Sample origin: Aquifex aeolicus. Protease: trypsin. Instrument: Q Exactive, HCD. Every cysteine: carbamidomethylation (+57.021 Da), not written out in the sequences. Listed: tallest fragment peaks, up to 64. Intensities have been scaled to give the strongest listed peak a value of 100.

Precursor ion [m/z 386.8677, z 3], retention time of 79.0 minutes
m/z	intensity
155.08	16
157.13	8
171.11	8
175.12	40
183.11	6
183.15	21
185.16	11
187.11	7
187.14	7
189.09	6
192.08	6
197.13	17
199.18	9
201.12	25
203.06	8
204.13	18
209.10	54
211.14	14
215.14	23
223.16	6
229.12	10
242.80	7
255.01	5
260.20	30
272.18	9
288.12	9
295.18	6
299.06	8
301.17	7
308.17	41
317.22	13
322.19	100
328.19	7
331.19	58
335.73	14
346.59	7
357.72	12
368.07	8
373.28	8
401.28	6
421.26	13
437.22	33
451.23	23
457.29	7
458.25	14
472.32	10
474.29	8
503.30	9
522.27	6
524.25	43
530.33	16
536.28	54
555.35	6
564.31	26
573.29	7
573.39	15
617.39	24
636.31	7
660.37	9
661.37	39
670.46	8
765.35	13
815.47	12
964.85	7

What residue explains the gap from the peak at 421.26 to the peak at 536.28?
The peaks are 115.02 apart, matching aspartate (D) with residue mass 115.03.

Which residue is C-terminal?
Arginine, R.

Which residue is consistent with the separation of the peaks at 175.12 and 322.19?
With a residue mass of 147.07, phenylalanine (F) matches the gap of 147.07.

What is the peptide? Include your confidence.
AHVIDVSDFR
Confidence in the match: secure, 99%

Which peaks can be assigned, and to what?
175.12 = y1, 322.19 = y2, 437.22 = y3, 524.25 = y4, 209.10 = b2, 308.17 = b3, 421.26 = b4, 536.28 = b5, 328.19 = VID internal

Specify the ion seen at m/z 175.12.
The peak at m/z 175.12 is the ion y1, which here means the last residue (R), charge 1+.